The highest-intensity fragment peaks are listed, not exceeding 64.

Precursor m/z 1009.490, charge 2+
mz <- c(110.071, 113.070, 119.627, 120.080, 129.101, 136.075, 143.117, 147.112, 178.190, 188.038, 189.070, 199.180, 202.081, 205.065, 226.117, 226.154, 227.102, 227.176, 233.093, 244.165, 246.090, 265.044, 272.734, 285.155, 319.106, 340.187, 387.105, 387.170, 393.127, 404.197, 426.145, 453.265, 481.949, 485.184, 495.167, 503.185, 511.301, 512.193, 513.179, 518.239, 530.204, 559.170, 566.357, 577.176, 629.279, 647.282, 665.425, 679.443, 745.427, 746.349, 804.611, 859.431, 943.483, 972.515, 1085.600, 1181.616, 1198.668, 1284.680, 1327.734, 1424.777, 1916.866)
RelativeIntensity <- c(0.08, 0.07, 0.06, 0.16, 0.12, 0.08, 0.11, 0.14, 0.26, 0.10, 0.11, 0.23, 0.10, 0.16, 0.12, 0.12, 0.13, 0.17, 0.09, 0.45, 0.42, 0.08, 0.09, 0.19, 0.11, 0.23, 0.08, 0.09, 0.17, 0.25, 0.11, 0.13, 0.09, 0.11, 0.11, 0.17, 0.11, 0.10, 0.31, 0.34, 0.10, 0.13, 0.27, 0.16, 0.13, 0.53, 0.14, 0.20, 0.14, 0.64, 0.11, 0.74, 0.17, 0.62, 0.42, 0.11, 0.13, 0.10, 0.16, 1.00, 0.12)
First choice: GMGM[Oxidation]NSPELLLLVENC[Carbamidomethyl]PK
Confidence: 70%
Other possibilities: GM[Oxidation]GMNSPELLLLVENC[Carbamidomethyl]PK (prob. 25%)
Same sequence; the site is what is uncertain.
Measured neutral mass: 2016.965 Da
Peaks accounted for under the best match: 147.112 y1 | 244.165 y2 | 404.197 y3 | 518.239 y4 | 647.282 y5 | 746.349 y6 | 859.431 y7 | 972.515 y8 | 1085.600 y9 | 1327.734 y11 | 1424.777 y12 | 189.070 b2 | 246.090 b3 | 393.127 b4 | 129.101 y1-H2O | 226.154 y2-H2O | 387.170 y3-NH3 | 629.279 y5-H2O | 530.204 b6-CH4SO | 577.176 b6-NH3 | 199.180 internal LL-CO | 202.081 internal NS | 205.065 internal GM[Oxidation] | 227.102 internal PE | 227.176 internal LL | 319.106 internal GM[Oxidation]N | 340.187 internal PEL | 566.357 internal PELLL | 679.443 internal PELLLL

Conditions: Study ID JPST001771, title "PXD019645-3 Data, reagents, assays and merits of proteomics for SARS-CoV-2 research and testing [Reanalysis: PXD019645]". Sample details: material: cells. Digest: trypsin. Which instrument? Orbitrap Fusion Lumos.